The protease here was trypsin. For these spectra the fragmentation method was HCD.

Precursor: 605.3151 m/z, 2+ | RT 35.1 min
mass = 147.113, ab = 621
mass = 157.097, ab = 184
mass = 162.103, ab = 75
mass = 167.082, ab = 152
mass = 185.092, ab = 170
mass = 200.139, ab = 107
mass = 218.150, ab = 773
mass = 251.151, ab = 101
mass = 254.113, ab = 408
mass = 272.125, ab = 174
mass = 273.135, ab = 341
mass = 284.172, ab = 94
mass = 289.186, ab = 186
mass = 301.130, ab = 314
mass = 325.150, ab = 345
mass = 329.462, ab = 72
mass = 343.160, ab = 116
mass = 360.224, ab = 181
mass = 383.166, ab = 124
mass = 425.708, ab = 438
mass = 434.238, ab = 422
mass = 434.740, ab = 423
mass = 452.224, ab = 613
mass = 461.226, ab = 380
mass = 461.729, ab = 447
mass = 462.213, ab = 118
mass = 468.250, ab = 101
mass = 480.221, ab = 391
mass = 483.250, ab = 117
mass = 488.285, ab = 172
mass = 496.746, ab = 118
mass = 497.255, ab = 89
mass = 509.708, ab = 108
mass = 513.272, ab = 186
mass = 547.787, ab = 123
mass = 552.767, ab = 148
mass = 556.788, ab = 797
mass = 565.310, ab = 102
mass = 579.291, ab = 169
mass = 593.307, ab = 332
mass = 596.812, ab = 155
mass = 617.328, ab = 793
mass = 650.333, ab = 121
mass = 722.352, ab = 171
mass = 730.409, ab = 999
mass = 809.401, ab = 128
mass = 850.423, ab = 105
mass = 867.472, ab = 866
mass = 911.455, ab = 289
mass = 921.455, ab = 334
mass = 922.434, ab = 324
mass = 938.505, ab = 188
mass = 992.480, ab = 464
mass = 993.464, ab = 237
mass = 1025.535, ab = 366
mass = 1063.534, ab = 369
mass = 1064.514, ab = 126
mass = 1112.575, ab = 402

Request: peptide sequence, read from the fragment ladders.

The precursor, m/z 605.3151 with charge state 2+, has neutral mass 1208.616 Da.

Reading the y ions from the C-terminus, with water plus a proton (19.018) as the start:
y1 147.113: +128.095 = K
y2 218.150: +71.037 = A
y3 289.186: +71.036 = A
y4 360.224: +71.038 = A
y5 488.285: +128.061 = Q
y6 617.328: +129.043 = E
y7 730.409: +113.081 = L/I
y8 867.472: +137.063 = H
y9 938.505: +71.033 = A
y10 1025.535: +87.030 = S
y11 1112.575: +87.040 = S
Remaining mass between the last y ion and MH+: 97.05 = P

b ions, from the N-terminus, starting at a proton (1.007):
b2 185.092: +184.085 = possibly P + S
b3 272.125: +87.033 = S
b4 343.160: +71.035 = A
b5 480.221: +137.061 = H
b6 593.307: +113.086 = L/I
b7 722.352: +129.045 = E
b9 921.455: +199.103 = possibly A + Q
b10 992.480: +71.025 = A
b11 1063.534: +71.054 = A
(MH+ - H2O) less the final b ion: 128.08 = K

matched_peptide = PSSAHLEQAAAK; calculated_mass = 1208.615 Da. These steps cannot tell L from I.

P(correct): 99%
Peaks accounted for: 147.113: y1, 157.097: a2, 167.082: b2-18, 185.092: b2, 200.139: y2-18, 218.150: y2, 251.151: internal-HL, 254.113: b3-18, 272.125: b3, 289.186: y3, 325.150: b4-18, 343.160: b4, 360.224: y4, 383.166: internal-SSAH, 425.708: b8^2, 434.238: y8^2, 434.740: y8^2 M+1, 452.224: b9-18^2, 461.226: b9^2, 462.213: b5-18, 480.221: b5, 488.285: y5, 496.746: b10^2, 513.272: y10^2, 547.787: y11-18^2, 556.788: y11^2, 565.310: a6, 593.307: b6, 596.812: precursor-17^2, 617.328: y6, 722.352: b7, 730.409: y7, 867.472: y8, 921.455: b9, 938.505: y9, 992.480: b10, 1025.535: y10, 1063.534: b11, 1112.575: y11